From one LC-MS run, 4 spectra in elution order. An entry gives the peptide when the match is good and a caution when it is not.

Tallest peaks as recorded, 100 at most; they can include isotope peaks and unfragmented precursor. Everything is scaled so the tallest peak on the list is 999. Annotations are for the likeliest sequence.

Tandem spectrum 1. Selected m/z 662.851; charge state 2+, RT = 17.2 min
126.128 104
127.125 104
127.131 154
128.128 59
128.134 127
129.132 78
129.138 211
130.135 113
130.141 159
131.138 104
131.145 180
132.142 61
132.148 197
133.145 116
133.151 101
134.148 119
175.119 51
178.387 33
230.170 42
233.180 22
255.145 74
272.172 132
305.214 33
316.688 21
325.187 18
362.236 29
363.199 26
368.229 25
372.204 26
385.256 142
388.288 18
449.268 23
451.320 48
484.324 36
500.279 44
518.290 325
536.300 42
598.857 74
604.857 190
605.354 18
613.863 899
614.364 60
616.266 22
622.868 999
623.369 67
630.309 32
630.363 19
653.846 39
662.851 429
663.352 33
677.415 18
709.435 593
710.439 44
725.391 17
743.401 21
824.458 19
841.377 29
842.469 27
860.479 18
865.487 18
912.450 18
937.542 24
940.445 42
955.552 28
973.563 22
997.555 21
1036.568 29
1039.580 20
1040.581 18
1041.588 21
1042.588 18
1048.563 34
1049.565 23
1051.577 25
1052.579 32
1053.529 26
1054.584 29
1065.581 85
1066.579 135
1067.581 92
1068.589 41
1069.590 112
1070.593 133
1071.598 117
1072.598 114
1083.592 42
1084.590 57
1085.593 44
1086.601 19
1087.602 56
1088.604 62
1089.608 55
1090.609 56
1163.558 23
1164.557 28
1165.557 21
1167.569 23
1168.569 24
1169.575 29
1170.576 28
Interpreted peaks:
mz,ion
126.128,reporter ion
127.125,reporter ion
127.131,reporter ion
128.128,reporter ion
128.134,reporter ion
129.132,reporter ion
129.138,reporter ion
130.135,reporter ion
130.141,reporter ion
131.138,reporter ion
131.145,reporter ion
132.142,reporter ion
132.148,reporter ion
133.145,reporter ion
133.151,reporter ion
134.148,reporter ion
175.119,y1
255.145,y2-NH3
272.172,y2
305.214,intact tag
325.187,int PQV
362.236,b1
368.229,y3-NH3
385.256,y3
449.268,b2
484.324,y4
518.290,b3-H3PO4
613.863,prec-H3PO4²⁺
614.364,prec-H3PO4²⁺ M+1
616.266,b3
653.846,prec-H2O²⁺
662.851,prec²⁺
663.352,prec²⁺ M+1
709.435,y6
710.439,y6 M+1
743.401,b5-H3PO4
841.377,b5
842.469,b6-H3PO4
865.487,y8-H3PO4
912.450,a6
940.445,b6
955.552,b7-H3PO4
1053.529,b7
Suggested sequence: (tmtpro)-GSS(ph)PQVLPR
Certainty: probable, 95%

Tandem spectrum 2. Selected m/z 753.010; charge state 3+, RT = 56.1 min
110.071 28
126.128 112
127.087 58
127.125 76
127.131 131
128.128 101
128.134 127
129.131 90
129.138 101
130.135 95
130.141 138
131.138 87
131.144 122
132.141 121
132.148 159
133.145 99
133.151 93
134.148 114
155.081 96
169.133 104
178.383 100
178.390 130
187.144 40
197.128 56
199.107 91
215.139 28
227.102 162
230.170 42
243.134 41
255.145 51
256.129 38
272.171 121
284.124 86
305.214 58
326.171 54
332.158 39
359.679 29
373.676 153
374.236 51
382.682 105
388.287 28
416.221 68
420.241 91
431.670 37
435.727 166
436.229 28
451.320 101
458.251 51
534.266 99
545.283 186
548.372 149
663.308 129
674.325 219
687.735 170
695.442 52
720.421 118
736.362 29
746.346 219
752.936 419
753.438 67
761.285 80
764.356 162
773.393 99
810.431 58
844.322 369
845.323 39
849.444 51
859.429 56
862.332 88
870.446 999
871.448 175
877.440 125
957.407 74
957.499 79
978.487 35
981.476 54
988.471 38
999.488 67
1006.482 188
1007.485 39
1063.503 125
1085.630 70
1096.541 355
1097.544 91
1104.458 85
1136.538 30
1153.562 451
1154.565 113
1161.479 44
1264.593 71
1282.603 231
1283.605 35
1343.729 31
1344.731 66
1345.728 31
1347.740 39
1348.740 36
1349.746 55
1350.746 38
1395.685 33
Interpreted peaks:
mz,ion
126.128,reporter ion
127.087,int GP-CO
127.125,reporter ion
127.131,reporter ion
128.128,reporter ion
128.134,reporter ion
129.131,reporter ion
129.138,reporter ion
130.135,reporter ion
130.141,reporter ion
131.138,reporter ion
131.144,reporter ion
132.141,reporter ion
132.148,reporter ion
133.145,reporter ion
133.151,reporter ion
134.148,reporter ion
155.081,int GP
169.133,int PV-CO
187.144,int TL-CO
197.128,int PV
199.107,int PE-CO
215.139,int TL
227.102,int PE
243.134,int LE
255.145,y2-NH3
272.171,y2
284.124,int EGP
305.214,intact tag
326.171,int EPV
435.727,y7²⁺
436.229,y7²⁺ M+1
458.251,y3
534.266,b2-H3PO4
545.283,y4
663.308,b3-H3PO4
674.325,y5
761.285,b3
764.356,b4-H3PO4
773.393,y6
844.322,b4-H2O
845.323,b4-H2O M+1
862.332,b4
870.446,y7
871.448,y7 M+1
877.440,b5-H3PO4
957.407,b5-H2O
981.476,y8-H2O
999.488,y8
1006.482,b6-H3PO4
1007.485,b6-H3PO4 M+1
1063.503,b7-H3PO4
1096.541,y9
1097.544,y9 M+1
1104.458,b6
1136.538,y10-NH3
1153.562,y10
1154.565,y10 M+1
1161.479,b7
1264.593,y11-H2O
1282.603,y11
1283.605,y11 M+1
1395.685,y12
Suggested sequence: (tmtpro)-S(ph)C(cam)ETLEGPEPVESWPR
Certainty: confident, 99%

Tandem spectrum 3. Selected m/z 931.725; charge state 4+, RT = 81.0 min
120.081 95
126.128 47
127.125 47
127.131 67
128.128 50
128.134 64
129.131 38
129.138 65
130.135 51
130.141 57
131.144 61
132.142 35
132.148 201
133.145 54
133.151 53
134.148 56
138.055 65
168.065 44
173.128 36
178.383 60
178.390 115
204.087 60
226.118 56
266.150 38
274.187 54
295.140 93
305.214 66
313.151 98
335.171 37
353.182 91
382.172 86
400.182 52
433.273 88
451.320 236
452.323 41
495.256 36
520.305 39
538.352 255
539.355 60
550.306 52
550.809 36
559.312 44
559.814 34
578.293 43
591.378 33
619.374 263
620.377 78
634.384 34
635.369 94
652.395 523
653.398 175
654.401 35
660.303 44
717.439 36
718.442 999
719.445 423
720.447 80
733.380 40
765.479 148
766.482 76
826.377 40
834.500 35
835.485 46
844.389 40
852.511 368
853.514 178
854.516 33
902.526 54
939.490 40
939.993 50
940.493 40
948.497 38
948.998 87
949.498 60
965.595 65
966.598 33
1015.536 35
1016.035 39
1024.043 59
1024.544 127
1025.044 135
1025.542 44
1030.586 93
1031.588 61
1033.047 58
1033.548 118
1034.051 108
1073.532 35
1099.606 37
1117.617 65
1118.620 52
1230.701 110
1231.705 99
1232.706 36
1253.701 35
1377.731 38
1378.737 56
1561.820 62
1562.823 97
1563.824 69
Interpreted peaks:
mz,ion
120.081,immonium F
126.128,reporter ion
127.125,reporter ion
127.131,reporter ion
128.128,reporter ion
128.134,reporter ion
129.131,reporter ion
129.138,reporter ion
130.135,reporter ion
130.141,reporter ion
131.144,reporter ion
132.142,reporter ion
132.148,reporter ion
133.145,reporter ion
133.151,reporter ion
134.148,reporter ion
226.118,int PQ
266.150,int PPA
295.140,int PSQ-H2O
305.214,intact tag
313.151,int PSQ
400.182,int PSQS
433.273,b1
451.320,y1
452.323,y1 M+1
520.305,b2
538.352,y2
539.355,y2 M+1
591.378,a3
619.374,b3
620.377,b3 M+1
634.384,y3-H2O
635.369,y3-NH3
652.395,y3
653.398,y3 M+1
654.401,y3 M+2
660.303,int PSQSLM(ox)
718.442,b4
719.445,b4 M+1
720.447,b4 M+2
765.479,y4
766.482,y4 M+1
834.500,y5-H2O
835.485,y5-NH3
852.511,y5
853.514,y5 M+1
854.516,y5 M+2
902.526,b6
965.595,y6
966.598,y6 M+1
1024.043,y18-H3PO4²⁺
1024.544,y18-H3PO4²⁺ M+1
1025.044,y18-H3PO4²⁺ M+2
1025.542,y18-H3PO4²⁺ M+3
1030.586,b7
1031.588,b7 M+1
1099.606,b8-H2O
1117.617,b8
1118.620,b8 M+1
1230.701,b9
1231.705,b9 M+1
1232.706,b9 M+2
1253.701,y10
1377.731,b10
1378.737,b10 M+1
1561.820,b12-H2O
1562.823,b12-H2O M+1
1563.824,b12-H2O M+2
Suggested sequence: (tmtpro)-QSVVPSQSLM(ox)TTPPAS(ph)PQSFGSGSLSINSK(tmtpro)
Certainty: likely, 80%
Alternatives: (tmtpro)-QSVVPSQSLM(ox)TTPPASPQS(ph)FGSGSLSINSK(tmtpro) (unlikely, 10%)
Same sequence; the site is what is uncertain.

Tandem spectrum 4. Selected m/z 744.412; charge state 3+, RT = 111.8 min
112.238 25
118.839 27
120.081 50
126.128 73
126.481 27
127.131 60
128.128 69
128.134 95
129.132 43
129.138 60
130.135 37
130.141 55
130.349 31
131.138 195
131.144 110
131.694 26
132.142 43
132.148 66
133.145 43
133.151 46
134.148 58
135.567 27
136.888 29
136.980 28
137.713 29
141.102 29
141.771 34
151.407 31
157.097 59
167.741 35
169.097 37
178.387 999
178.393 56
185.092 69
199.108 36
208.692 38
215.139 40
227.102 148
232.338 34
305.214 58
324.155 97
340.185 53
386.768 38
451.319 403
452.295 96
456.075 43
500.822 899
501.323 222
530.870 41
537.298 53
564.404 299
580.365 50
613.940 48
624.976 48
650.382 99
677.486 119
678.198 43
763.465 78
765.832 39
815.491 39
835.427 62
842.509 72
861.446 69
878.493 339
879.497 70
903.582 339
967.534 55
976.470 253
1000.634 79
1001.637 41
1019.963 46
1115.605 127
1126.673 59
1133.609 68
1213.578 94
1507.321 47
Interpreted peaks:
mz,ion
126.128,reporter ion
127.131,reporter ion
128.128,reporter ion
128.134,reporter ion
129.132,reporter ion
129.138,reporter ion
130.135,reporter ion
130.141,reporter ion
131.138,reporter ion
131.144,reporter ion
132.142,reporter ion
132.148,reporter ion
133.145,reporter ion
133.151,reporter ion
134.148,reporter ion
141.102,int PA-CO
157.097,int SP-CO
169.097,int PA
185.092,int SP
199.108,int PE-CO
227.102,int PE
305.214,intact tag
324.155,int PPE
340.185,int PEL
451.319,y1
452.295,y5²⁺
500.822,y6²⁺
501.323,y6²⁺ M+1
537.298,b2-H3PO4
564.404,y2
650.382,b3-H3PO4
677.486,y3
763.465,b4-H3PO4
861.446,b4
878.493,b5-H3PO4
879.497,b5-H3PO4 M+1
903.582,y5
976.470,b5
1000.634,y6
1001.637,y6 M+1
1133.609,b8-H3PO4
1213.578,b8-H2O
Suggested sequence: (tmtpro)-YS(ph)LIDPASPPELLK(tmtpro)
Certainty: confident, 99%

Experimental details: Taxon: Mus musculus. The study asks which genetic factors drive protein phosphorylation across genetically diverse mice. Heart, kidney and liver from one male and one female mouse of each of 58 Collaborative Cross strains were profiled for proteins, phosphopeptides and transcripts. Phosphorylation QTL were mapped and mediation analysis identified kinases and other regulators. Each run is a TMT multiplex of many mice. The enzyme used for digestion was trypsin. Fragmentation used: HCD.